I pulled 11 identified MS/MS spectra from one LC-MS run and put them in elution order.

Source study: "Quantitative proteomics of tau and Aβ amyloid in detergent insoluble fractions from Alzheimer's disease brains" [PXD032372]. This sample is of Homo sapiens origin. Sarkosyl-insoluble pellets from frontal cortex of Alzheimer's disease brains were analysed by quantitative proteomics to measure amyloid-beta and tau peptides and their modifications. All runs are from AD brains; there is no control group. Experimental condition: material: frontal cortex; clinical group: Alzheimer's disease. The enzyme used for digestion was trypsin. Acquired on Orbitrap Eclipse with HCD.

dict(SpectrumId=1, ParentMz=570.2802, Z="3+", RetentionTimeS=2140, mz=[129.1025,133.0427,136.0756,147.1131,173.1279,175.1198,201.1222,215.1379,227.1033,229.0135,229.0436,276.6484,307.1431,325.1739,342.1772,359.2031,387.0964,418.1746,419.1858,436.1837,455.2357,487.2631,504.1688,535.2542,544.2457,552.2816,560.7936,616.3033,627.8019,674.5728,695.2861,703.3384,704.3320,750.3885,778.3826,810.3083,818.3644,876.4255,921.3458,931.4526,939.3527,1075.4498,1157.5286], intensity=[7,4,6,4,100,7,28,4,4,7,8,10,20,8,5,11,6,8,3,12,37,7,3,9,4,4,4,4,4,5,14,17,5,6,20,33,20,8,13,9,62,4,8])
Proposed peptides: {"RSGPGPPELDSEQPSR": "99%"}
Calculated monoisotopic mass: 1707.8176 Da
Intensity explained: 30%
Protein: Centrosomal protein of 170 kDa protein B (CEP170B, Q9Y4F5)
Protein's organism: Homo sapiens
Identified fragments:
mz,ion
175.1198,y1
359.2031,y3
487.2631,y4
616.3033,y5
703.3384,y6
818.3644,y7
931.4526,y8
627.8019,y11^2
455.2357,b5
552.2816,b6
276.6484,b6^2
325.1739,b7^2
778.3826,b8
342.1772,y3-NH3
750.3885,a8
Probably mixed in: SLEDC[Carbamidomethyl]VEC[Carbamidomethyl]K/2 at m/z 570.24, with y1 147.1131, b2 201.1222, y2 307.1431, y3 436.1837, y4 535.2542, y5 695.2861, y6 810.3083, y7 939.3527

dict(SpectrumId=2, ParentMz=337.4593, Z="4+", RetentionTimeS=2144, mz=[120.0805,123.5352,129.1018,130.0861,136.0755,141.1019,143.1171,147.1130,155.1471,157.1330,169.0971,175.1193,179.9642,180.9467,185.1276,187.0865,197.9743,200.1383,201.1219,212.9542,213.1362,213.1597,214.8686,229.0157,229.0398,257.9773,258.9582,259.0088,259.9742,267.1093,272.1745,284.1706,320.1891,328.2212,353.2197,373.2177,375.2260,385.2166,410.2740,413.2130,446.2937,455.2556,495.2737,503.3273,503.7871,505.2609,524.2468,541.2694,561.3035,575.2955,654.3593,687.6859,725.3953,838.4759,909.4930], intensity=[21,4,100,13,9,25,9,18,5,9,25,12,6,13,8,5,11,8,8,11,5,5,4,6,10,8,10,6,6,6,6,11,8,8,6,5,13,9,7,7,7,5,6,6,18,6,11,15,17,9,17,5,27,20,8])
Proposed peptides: {"VLKPAIALQEHK": "99%"}
Calculated monoisotopic mass: 1345.8082 Da
Intensity explained: 44%
Protein: Ankyrin-3 (ANK3, Q12955)
Protein's organism: Homo sapiens
Identified fragments:
mz,ion
147.1130,y1
284.1706,y2
413.2130,y3
541.2694,y4
654.3593,y5
725.3953,y6
838.4759,y7
455.2556,y8^2
503.7871,y9^2
213.1597,b2
129.1018,y1-H2O
130.0861,y1-NH3
524.2468,y4-NH3
495.2737,y9-NH3^2
353.2197,PAIA internal
410.2740,LKPA internal

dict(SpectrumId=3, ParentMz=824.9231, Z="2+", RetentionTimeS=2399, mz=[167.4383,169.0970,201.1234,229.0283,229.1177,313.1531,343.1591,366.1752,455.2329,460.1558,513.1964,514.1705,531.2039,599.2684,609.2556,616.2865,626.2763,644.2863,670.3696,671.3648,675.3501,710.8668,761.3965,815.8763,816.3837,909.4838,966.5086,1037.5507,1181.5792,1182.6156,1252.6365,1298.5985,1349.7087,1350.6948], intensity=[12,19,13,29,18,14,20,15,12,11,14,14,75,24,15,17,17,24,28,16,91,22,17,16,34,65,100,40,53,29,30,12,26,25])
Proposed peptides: {"EVAPAGSAGPAAGQGPGVR": "90%"}
Calculated monoisotopic mass: 1647.8329 Da
Intensity explained: 52%
Protein: Neuronal tyrosine-phosphorylated phosphoinositide-3-kinase adapter 1 (NYAP1, Q6ZVC0)
Protein's organism: Homo sapiens
Identified fragments:
mz,ion
670.3696,y7
909.4838,y10
966.5086,y11
1037.5507,y12
1181.5792,y14
1252.6365,y15
1349.7087,y16
675.3501,y16^2
710.8668,y17^2
229.1177,b2
201.1234,a2
169.0970,AP internal

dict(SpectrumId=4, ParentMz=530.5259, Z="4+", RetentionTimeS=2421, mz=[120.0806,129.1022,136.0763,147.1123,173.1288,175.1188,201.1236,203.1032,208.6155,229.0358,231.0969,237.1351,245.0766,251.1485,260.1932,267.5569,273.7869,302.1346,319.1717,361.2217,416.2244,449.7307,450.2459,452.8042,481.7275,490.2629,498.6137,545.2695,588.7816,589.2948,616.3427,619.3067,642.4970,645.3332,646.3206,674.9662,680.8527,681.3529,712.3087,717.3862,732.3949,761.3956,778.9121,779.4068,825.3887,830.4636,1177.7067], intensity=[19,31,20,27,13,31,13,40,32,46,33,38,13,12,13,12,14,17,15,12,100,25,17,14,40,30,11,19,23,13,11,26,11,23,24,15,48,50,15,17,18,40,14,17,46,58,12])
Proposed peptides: {"VTSTGPHRPQDLALTEPSGR": "90%"}
Calculated monoisotopic mass: 2118.0818 Da
Intensity explained: 34%
Protein: Inositol-trisphosphate 3-kinase B (ITPKB, P27987)
Protein's organism: Homo sapiens
Identified fragments:
mz,ion
175.1188,y1
319.1717,y3
416.2244,y4
208.6155,y4^2
545.2695,y5
646.3206,y6
201.1236,b2
645.3332,b12^2
680.8527,b13^2
778.9121,b15-H2O^2
779.4068,b15-NH3^2
173.1288,a2
681.3529,b13^2+i

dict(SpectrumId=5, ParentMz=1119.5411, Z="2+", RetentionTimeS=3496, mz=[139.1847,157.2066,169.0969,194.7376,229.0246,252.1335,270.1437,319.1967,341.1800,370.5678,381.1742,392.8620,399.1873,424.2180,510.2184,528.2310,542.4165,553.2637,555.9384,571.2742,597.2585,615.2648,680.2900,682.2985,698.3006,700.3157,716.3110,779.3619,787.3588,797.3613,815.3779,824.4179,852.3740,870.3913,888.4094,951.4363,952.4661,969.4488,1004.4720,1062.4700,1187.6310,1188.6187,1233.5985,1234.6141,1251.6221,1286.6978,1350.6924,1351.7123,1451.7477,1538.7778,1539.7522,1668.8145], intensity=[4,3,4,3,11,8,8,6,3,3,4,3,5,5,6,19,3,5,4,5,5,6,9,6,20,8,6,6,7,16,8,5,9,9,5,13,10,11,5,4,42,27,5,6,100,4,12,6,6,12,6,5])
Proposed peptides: {"ATPATEESTVPTTQSSAM[Oxidation]LATK": "90%"}
Calculated monoisotopic mass: 2237.0733 Da
Intensity explained: 63%
Protein: CaM kinase-like vesicle-associated protein (CAMKV, Q8NCB2)
Protein's organism: Homo sapiens
Identified fragments:
mz,ion
319.1967,y3
824.4179,y8
952.4661,y9
1251.6221,y12
1350.6924,y13
1451.7477,y14
1538.7778,y15
270.1437,b3
341.1800,b4
571.2742,b6
700.3157,b7
787.3588,b8
888.4094,b9
1187.6310,y12-CH4SO
1233.5985,y12-H2O
1234.6141,y12-NH3
1286.6978,y13-CH4SO
252.1335,b3-H2O
424.2180,b5-H2O
553.2637,b6-H2O
682.2985,b7-H2O
870.3913,b9-H2O
969.4488,b10-H2O
169.0969,PA internal
399.1873,PATE internal
528.2310,PATEE internal
615.2648,PATEES internal

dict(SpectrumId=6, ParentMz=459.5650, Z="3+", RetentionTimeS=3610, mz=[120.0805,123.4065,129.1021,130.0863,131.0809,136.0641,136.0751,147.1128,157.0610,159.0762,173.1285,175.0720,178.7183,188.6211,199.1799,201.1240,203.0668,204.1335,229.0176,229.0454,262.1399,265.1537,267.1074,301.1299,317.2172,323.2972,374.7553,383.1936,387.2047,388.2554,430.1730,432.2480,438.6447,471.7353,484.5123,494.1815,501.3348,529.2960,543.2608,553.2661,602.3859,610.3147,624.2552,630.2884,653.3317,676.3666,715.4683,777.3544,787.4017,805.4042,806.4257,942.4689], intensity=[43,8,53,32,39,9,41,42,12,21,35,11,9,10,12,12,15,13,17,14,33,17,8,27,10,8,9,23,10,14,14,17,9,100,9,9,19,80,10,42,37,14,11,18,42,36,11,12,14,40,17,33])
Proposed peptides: {"ASLYHEFPGLDK": "99%"}
Calculated monoisotopic mass: 1375.6772 Da
Intensity explained: 70%
Protein: Dedicator of cytokinesis protein 3 (DOCK3, Q8IZD9)
Protein's organism: Homo sapiens
Identified fragments:
mz,ion
147.1128,y1
262.1399,y2
432.2480,y4
529.2960,y5
265.1537,y5^2
676.3666,y6
805.4042,y7
942.4689,y8
471.7353,y8^2
553.2661,y9^2
653.3317,y11^2
159.0762,b2
129.1021,y1-H2O
130.0863,y1-NH3
787.4017,y7-H2O
131.0809,a2
173.1285,SL-CO internal
201.1240,SL internal
267.1074,HE internal
301.1299,YH internal
383.1936,PGLD internal
430.1730,YHE internal
120.0805,imm. F
136.0751,imm. Y

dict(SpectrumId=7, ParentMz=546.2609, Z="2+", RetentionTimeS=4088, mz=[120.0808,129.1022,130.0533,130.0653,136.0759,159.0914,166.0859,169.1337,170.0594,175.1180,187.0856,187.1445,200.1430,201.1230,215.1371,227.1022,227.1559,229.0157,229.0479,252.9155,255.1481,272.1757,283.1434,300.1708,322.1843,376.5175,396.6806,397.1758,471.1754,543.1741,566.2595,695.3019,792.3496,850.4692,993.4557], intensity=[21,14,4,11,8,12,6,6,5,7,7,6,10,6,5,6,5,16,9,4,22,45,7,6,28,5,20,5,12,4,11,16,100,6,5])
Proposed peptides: {"WLPEEDFR": "99%"}
Calculated monoisotopic mass: 1090.5084 Da
Intensity explained: 62%
Protein: RNA-binding protein 12B (RBM12B, Q8IXT5)
Protein's organism: Homo sapiens
Identified fragments:
mz,ion
175.1180,y1
322.1843,y2
566.2595,y4
695.3019,y5
792.3496,y6
396.6806,y6^2
300.1708,b2
272.1757,a2
227.1022,PE internal
471.1754,PEED internal
120.0808,imm. F
159.0914,imm. W

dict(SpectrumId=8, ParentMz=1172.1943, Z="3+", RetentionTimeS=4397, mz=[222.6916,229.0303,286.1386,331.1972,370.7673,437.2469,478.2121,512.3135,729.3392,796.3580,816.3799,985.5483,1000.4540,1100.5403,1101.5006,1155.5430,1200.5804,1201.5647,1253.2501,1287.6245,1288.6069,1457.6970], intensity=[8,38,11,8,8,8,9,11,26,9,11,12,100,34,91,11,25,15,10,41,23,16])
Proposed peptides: {"GVELIKDTEDPDDEGEGEEGLSVTPSSPEGDSPK": "90%"}
Calculated monoisotopic mass: 3513.5642 Da
Intensity explained: 71%
Protein: Protein phosphatase 1 regulatory subunit 3F (PPP1R3F, Q6ZSY5)
Protein's organism: Homo sapiens
Identified fragments:
mz,ion
331.1972,y3
729.3392,y7
816.3799,y8
1000.4540,y10
1101.5006,y11
1200.5804,y12
1287.6245,y13
1457.6970,y15
286.1386,b3
512.3135,b5
1100.5403,b10

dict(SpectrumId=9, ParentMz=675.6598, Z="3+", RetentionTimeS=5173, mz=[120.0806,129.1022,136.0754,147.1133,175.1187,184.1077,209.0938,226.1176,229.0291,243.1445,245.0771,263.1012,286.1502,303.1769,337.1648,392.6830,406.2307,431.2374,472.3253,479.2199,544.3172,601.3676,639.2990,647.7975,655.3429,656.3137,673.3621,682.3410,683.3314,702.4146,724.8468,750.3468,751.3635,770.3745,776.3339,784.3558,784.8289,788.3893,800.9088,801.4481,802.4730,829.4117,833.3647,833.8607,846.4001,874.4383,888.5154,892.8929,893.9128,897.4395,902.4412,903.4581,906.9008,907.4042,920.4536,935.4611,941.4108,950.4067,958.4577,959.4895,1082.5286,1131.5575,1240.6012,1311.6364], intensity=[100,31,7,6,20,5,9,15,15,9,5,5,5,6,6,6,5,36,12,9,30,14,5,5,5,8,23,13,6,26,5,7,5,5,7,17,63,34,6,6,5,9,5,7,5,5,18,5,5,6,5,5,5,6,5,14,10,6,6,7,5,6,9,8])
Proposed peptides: {"GQHLGEQLGFEFFETSAK": "90%"}
Calculated monoisotopic mass: 2023.9640 Da
Intensity explained: 24%
Protein: Ras-related protein Rab-3C (RAB3C, Q96E17)
Protein's organism: Homo sapiens
Identified fragments:
mz,ion
147.1133,y1
406.2307,y4
682.3410,y6
829.4117,y7
958.4577,y8
750.3468,b7
920.4536,b9
129.1022,y1-H2O
902.4412,b9-H2O
120.0806,imm. F
Probably mixed in: NKPDSNQLILEHAGTFFDEIQQR/4 at m/z 675.84, with y1 175.1187, b2 243.1445, y2 303.1769, y3 431.2374, y5 673.3621, b7 784.3558, y6 788.3893, b8 897.4395, y7 935.4611, y8 1082.5286, y10 1240.6012, y11 1311.6364

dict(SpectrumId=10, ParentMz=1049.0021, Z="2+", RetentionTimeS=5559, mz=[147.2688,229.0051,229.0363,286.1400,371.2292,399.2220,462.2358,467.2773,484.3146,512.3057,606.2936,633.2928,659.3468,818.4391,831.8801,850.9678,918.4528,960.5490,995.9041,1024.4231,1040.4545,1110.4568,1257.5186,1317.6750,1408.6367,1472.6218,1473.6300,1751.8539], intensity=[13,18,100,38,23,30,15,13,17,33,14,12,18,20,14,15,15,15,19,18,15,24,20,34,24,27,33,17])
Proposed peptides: {"LGDLLISQFSGPSAEQM[Oxidation]C[Carbamidomethyl]K": "90%"}
Calculated monoisotopic mass: 2095.9918 Da
Intensity explained: 38%
Protein: Rho guanine nucleotide exchange factor 2 (ARHGEF2, Q92974)
Protein's organism: Homo sapiens
Identified fragments:
mz,ion
1110.4568,y10
1257.5186,y11
1472.6218,y13
286.1400,b3
399.2220,b4
512.3057,b5
371.2292,a4
484.3146,a5
1473.6300,y13+i

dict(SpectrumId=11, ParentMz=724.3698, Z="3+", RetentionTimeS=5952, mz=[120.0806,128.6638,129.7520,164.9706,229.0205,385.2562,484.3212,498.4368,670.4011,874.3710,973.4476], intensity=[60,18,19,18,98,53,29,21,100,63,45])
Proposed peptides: {"YREDYFVTADQLWVPLR": "90%"}
Calculated monoisotopic mass: 2170.0847 Da
Intensity explained: 67%
Protein: Serine/threonine-protein kinase LMTK1 (AATK, Q6ZMQ8)
Protein's organism: Homo sapiens
Identified fragments:
mz,ion
385.2562,y3
484.3212,y4
670.4011,y5
874.3710,b6
973.4476,b7
120.0806,imm. F